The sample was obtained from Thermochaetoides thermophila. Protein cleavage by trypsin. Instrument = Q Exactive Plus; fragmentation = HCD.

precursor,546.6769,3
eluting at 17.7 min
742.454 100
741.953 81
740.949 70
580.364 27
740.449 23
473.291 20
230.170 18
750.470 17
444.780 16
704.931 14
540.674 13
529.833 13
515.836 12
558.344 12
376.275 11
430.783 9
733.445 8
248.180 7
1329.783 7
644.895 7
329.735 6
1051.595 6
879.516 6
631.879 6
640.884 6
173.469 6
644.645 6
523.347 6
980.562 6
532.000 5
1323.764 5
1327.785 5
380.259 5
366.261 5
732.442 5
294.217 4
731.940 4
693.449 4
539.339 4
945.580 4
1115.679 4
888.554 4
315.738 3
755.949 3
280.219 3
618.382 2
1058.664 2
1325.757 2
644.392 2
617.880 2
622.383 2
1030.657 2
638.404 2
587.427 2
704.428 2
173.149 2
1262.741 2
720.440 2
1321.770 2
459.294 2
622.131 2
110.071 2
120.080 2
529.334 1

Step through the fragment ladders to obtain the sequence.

The neutral mass is 1637.009 Da for the 3+ precursor at m/z 546.6769.

The y series goes from the C-terminus, and its starting value is water plus a proton (19.018):
y1 376.275: +357.257 = K(+229.16)
y2 523.347: +147.072 = F
y3 580.364: +57.017 = G
y4 693.449: +113.085 = L/I
y5 750.470: +57.021 = G
y6 879.516: +129.046 = E
y7 980.562: +101.046 = T
y8 1051.595: +71.033 = A
From the last y ion to the whole peptide (MH+): 586.42 = K(+229.16) with the terminal +229.16

Take a proton (1.007) as the start and read the b series from the N-terminus:
b1 587.427: +586.420 = K(+229.16) with the terminal +229.16
b? 888.554: +301.127 = a gap that this step does not resolve
b? 945.580: +57.026 = G
b? 1058.664: +113.084 = L/I
b? 1115.679: +57.015 = G
b? 1262.741: +147.062 = F
Last b ion to whole peptide (MH+, less water): 357.26 = K(+229.16)

With a calculated mass of 1637.012 Da, [TMT6plex]-K[TMT6plex]ATEGLGFK[TMT6plex] is the matched peptide. Telling L from I takes more than these masses.

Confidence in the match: 99%
Peak labels:
376.28 y1
523.35 y2
580.36 y3
693.45 y4
750.47 y5
879.52 y6
980.56 y7
1051.60 y8
587.43 b1
294.22 b1 2+
329.74 b2 2+
380.26 b3 2+
888.55 b4
444.78 b4 2+
945.58 b5
473.29 b5 2+
1058.66 b6
529.83 b6 2+
1115.68 b7
558.34 b7 2+
1262.74 b8
631.88 b8 2+
733.45 y5-NH3
1030.66 a6
540.67 precursor-H2O 3+
120.08 Imm-F
230.17 intact tag